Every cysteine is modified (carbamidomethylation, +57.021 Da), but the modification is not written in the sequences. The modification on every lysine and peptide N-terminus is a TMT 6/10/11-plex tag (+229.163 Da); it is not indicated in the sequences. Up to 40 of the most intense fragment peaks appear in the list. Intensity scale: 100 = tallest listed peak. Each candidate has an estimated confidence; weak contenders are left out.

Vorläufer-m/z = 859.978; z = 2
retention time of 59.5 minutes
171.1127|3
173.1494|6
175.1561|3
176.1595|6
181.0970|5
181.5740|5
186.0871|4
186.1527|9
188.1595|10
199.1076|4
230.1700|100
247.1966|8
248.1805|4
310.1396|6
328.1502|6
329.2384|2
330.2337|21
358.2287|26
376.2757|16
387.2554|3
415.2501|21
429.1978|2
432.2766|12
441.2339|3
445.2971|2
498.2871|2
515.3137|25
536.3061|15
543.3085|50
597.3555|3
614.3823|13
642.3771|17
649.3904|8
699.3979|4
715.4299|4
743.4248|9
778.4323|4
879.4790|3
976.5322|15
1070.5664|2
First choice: QGQVTPTELCK [very strong, 99%]
Mods: only the fixed ones
Formula: C68[13C]8H129N17[15N]2O23S
Theoretical neutral mass: 1717.9439 Da
Intensity explained: 83%
Bonds covered: 10 of 10
Protein: Glutamyl-tRNA(Gln) amidotransferase subunit A, mitochondrial (Qrsl1, Q9CZN8)
Neutral mass: 1717.941 Da
Assigned peaks: 171.11 [internal TP-28], 181.10 [internal TP-18], 186.09 [internal GQ], 199.11 [internal TP], 230.17 [intact tag], 310.14 [internal PTE-18], 328.15 [internal PTE], 330.23 [a1], 358.23 [b1], 376.28 [y1], 387.26 [a2], 415.25 [b2], 429.20 [internal TPTE], 441.23 [internal PTEL], 515.31 [a3], 536.31 [y2], 543.31 [b3], 614.38 [a4], 642.38 [b4], 649.39 [y3], 715.43 [a5], 743.42 [b5], 778.43 [y4], 879.48 [y5], 976.53 [y6], 1070.57 [b8]

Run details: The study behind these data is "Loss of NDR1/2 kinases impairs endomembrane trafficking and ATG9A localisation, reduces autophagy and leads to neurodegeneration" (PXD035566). Taxon: Mus musculus. Sample details: strain: C57BL/6J background; material: hippocampus; time: postnatal day 20; extract: total proteome (phospho-enrichment flow-through), high-pH reversed-phase fraction; tmt mix: 5 control and 5 Ndr1/2 double knockout hippocampi; fraction: high-pH fraction 4. Protease used: trypsin. Instrument: Orbitrap Eclipse, HCD.